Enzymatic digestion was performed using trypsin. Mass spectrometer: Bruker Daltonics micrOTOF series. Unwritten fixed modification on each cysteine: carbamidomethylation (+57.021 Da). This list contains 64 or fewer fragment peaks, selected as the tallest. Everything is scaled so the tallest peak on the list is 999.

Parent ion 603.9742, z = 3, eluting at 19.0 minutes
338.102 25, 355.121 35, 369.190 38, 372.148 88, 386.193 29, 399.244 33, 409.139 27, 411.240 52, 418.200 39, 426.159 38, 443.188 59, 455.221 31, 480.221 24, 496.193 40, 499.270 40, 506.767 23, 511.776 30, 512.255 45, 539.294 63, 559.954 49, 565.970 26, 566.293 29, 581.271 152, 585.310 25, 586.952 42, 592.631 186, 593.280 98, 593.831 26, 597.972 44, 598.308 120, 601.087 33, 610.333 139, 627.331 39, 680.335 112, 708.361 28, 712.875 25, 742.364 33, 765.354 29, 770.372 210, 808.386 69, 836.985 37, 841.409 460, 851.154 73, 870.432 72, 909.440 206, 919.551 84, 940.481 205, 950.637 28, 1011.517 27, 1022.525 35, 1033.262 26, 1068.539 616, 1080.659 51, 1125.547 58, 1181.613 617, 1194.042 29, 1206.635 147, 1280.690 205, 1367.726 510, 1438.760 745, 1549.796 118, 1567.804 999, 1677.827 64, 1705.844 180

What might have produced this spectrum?
NQEASVLGAVACAQHVR, 0.99

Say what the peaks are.
m/z 355.121: b3-NH3
m/z 372.148: b3
m/z 411.240: y3
m/z 426.159: b4-NH3
m/z 443.188: b4
m/z 597.972: prec-H2O(3+)
m/z 610.333: y5
m/z 742.364: b7
m/z 770.372: y6
m/z 841.409: y7
m/z 870.432: b9
m/z 940.481: y8
m/z 1011.517: y9
m/z 1022.525: b11-H2O
m/z 1068.539: y10
m/z 1181.613: y11
m/z 1280.690: y12
m/z 1367.726: y13
m/z 1438.760: y14
m/z 1549.796: y15-H2O
m/z 1567.804: y15
m/z 1677.827: y16-H2O

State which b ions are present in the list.
b3, b4, b7 and b9.